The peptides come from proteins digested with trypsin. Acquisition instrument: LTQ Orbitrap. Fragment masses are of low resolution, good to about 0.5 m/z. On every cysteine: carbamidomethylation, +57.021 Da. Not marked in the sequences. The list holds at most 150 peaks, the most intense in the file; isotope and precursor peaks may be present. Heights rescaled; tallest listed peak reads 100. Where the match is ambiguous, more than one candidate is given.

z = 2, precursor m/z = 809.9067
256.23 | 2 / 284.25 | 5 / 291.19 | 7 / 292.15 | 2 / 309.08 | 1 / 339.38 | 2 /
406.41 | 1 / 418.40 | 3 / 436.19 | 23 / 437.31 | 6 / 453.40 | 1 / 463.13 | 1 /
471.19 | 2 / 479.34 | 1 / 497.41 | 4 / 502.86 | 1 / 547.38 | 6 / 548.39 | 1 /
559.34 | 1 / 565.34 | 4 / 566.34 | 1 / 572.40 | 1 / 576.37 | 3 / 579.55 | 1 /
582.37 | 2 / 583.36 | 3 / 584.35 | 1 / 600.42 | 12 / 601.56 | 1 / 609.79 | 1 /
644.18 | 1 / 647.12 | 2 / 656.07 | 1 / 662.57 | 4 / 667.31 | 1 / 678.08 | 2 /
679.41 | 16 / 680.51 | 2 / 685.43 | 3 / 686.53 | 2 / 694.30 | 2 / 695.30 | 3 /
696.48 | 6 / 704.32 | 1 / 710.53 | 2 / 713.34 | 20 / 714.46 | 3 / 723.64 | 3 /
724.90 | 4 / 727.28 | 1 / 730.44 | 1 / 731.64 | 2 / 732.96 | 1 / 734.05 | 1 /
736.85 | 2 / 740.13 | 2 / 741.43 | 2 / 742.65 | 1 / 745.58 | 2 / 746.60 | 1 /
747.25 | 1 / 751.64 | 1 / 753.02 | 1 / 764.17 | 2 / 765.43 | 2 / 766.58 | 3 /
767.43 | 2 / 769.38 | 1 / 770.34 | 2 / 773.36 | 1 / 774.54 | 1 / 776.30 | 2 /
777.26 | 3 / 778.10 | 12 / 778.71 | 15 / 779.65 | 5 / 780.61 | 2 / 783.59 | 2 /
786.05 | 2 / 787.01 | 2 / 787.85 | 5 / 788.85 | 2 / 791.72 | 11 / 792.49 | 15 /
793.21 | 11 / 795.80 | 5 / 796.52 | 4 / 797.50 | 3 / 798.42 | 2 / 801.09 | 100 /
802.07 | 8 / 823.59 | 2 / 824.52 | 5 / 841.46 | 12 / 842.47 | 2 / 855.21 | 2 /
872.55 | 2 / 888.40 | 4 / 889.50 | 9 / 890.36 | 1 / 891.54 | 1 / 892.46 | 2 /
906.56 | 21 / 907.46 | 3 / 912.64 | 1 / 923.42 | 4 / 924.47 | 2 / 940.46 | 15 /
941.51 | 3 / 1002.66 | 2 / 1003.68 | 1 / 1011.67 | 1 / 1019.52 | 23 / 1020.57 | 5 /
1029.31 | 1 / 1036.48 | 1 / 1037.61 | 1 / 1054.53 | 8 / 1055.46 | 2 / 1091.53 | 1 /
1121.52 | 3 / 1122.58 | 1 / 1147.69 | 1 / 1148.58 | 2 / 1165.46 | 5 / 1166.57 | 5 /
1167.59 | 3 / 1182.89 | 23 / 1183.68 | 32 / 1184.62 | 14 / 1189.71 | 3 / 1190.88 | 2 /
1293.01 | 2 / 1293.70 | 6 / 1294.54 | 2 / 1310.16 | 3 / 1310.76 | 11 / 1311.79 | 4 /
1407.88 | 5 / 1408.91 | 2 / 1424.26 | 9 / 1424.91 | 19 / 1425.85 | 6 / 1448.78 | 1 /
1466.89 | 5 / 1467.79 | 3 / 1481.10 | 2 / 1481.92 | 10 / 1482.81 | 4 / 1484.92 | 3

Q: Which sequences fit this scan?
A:
  HGNQYIQVNEPWK(+6)	0.99

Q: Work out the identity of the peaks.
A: y2 = 339.38 | y3 = 436.19 | y4 = 565.34 | y5 = 679.41 | y6 = 778.71 | y7 = 906.56 | y8 = 1019.52 | y9 = 1182.89 | y10 = 1310.76 | y11 = 1424.91 | y12 = 1481.92 | b5 = 600.42 | b6 = 713.34 | b7 = 841.46 | b8 = 940.46 | b9 = 1054.53 | b10 = 1183.68 | b12 = 1466.89 | y3-H2O = 418.40 | y4-H2O = 547.38 | y7-NH3 = 889.50 | y10-NH3 = 1293.70 | b3-H2O = 291.19 | b5-H2O = 582.37 | b6-H2O = 695.30 | b6-NH3 = 696.48 | b7-H2O = 823.59 | b7-NH3 = 824.52 | b8-NH3 = 923.42 | b10-NH3 = 1166.57 | a6 = 685.43 | precursor-H2O^2 = 801.09 | y4 iso1 = 566.34 | b5 iso1 = 601.56 | y5 iso1 = 680.51 | b6 iso1 = 714.46 | y6 iso1 = 779.65 | b7 iso1 = 842.47 | y7-NH3 iso1 = 890.36 | y7 iso1 = 907.46 | b8-NH3 iso1 = 924.47 | b8 iso1 = 941.51 | y8 iso1 = 1020.57 | b9 iso1 = 1055.46 | b10-NH3 iso1 = 1167.59 | b10 iso1 = 1184.62 | y10-NH3 iso1 = 1294.54 | y10 iso1 = 1311.79 | y11 iso1 = 1425.85 | b12 iso1 = 1467.79 | y12 iso1 = 1482.81

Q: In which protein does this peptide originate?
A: Methionine--tRNA ligase, cytoplasmic (Mars1, Q68FL6), residues 716 to 728.

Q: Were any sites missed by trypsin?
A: Missed cleavages: none.